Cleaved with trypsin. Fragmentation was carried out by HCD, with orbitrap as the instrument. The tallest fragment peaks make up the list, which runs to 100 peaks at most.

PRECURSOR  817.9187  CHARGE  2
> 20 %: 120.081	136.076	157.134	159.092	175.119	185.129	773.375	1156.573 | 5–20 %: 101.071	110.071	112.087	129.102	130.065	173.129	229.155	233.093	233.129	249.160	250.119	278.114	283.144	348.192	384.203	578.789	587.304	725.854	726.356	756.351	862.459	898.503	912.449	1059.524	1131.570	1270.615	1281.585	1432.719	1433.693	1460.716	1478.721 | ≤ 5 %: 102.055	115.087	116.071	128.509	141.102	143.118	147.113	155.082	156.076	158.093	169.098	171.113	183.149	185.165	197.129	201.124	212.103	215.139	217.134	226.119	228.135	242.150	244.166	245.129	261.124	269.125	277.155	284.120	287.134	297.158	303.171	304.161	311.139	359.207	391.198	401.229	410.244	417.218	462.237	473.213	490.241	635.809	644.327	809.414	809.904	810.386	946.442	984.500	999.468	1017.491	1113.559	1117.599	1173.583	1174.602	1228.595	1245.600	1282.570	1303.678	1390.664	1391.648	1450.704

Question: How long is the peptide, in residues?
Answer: A total of 12 residues.

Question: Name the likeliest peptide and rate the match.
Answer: {"AIYNPFRPWWER": 0.99}

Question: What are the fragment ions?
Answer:
136.076 imm. Y
175.119 y1
157.134 a2
1156.573 y8-NH3
185.129 b2
773.375 y5
120.081 imm. F
159.092 imm. W
1270.615 y9-NH3
278.114 internal-YN
587.304 y8++
348.192 b3
1432.719 a11
1460.716 b11
1059.524 y7-NH3
862.459 b7
578.789 y8-NH3++
912.449 y6-NH3
112.087 imm. R-NH3
250.119 internal-YN-CO
249.160 internal-IY-CO
726.356 y10++ isotope
725.854 y10++
756.351 y5-NH3
490.241 y3
635.809 y9-NH3++
158.093 y1-NH3
102.055 imm. E
287.134 y2-NH3
217.134 internal-PF-CO
245.129 internal-PF
304.161 y2
401.229 internal-PFR
277.155 internal-IY
462.237 b4
473.213 y3-NH3
212.103 internal-NP
391.198 internal-IYN
1450.704 y10
644.327 y9++